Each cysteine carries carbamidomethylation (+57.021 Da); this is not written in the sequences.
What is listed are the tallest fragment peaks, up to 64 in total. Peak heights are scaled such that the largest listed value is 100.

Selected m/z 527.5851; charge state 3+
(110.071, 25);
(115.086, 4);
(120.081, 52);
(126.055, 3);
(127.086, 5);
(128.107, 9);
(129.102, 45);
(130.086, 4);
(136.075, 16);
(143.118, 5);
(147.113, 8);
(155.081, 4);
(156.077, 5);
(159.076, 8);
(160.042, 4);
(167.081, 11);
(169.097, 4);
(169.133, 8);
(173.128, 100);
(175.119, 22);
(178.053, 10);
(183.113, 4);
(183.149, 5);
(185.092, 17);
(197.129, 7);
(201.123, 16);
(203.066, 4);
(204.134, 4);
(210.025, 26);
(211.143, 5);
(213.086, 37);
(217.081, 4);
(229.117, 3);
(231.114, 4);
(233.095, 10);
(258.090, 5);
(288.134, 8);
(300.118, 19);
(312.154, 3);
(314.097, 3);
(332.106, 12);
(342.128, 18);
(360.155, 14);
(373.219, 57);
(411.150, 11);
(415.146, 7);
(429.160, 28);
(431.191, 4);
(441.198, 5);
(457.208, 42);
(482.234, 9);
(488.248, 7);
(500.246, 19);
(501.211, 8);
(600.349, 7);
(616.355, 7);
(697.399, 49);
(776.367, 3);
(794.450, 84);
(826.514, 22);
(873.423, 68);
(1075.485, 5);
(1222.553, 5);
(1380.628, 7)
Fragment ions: 120.081 (F immonium), 173.128 (a2), 175.119 (y1), 183.113 (b2-H2O), 201.123 (b2), 300.118 (internal-SDP), 373.219 (y3), 488.248 (y4), 501.211 (internal-DPCK), 776.367 (y6), 873.423 (y7), 1075.485 (y9), 1222.553 (y10), 1380.628 (y12)
ID: SIGTFSDPCKDPTR (99%)
Elemental formula: C66H105N19O24S
Monoisotopic mass: 1579.7301 Da
Share of listed intensity explained: 36%
Bond coverage: 8 of 13
Species: Homo sapiens
Neutral mass: 1579.733 Da
Order not shown by the fragments: S1-I2, G3-T4, S6-D7, C9-K10, P12-T13

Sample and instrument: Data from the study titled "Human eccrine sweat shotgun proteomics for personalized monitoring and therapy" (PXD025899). The biological source of the sample is Homo sapiens. Experimental condition: material: eccrine sweat; clinical group: healthy. Proteolysis: trypsin. Mass spectrometer: Q Exactive Plus. Fragments with a clear isotope pattern were recalculated as singly charged ions.